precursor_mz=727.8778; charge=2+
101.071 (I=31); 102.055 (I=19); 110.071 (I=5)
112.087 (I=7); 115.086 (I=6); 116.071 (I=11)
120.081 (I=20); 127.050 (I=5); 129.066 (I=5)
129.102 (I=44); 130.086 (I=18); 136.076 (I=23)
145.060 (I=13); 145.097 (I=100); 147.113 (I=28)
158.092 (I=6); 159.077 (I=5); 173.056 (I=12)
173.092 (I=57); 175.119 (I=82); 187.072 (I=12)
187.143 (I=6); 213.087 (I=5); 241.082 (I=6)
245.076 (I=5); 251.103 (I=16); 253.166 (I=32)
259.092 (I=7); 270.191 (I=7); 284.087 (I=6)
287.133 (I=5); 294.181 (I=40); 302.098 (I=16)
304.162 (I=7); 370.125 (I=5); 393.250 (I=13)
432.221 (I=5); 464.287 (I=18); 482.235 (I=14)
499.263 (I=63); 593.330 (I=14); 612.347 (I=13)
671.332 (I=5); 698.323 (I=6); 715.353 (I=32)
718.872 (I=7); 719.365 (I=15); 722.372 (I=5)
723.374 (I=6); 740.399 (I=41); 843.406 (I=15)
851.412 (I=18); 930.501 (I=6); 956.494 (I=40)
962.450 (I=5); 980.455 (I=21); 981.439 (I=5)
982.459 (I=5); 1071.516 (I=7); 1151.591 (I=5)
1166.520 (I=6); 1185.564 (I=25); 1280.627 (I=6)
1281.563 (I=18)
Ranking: {"IRNDIQPWQER": "secure"}
Modified residues: none | Chemical formula: C63H99N21O19 | Mass error: -1.1 ppm | Share of listed intensity explained: 45% | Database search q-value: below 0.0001 | Protein's organism: Phaeocystis antarctica | Precursor neutral mass: 1453.741 Da | Residues the ladder does not order: P7-W8
Peak labels: 175.119 = y1+, 499.263 = b4+, 740.399 = b6+, 956.494 = y7+, 253.166 = b2-NH3+, 715.353 = y5+, 101.071 = immonium Q, 1185.564 = y9+, 102.055 = immonium E, 719.365 = precursor-NH3++, 843.406 = y6+, 482.235 = b4-NH3+, 612.347 = b5+, 112.087 = immonium R-NH3, 270.191 = b2+, 304.162 = y2+, 1071.516 = y8+, 718.872 = precursor-H2O++, 723.374 = b6-NH3+, 158.092 = y1-NH3+, 698.323 = y5-NH3+, 1280.627 = b10+, 1151.591 = b9+, 671.332 = y10++, 287.133 = y2-NH3+, 432.221 = y3+

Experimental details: The sample comes from Phaeocystis antarctica. Digestion: trypsin. Recorded on Q Exactive.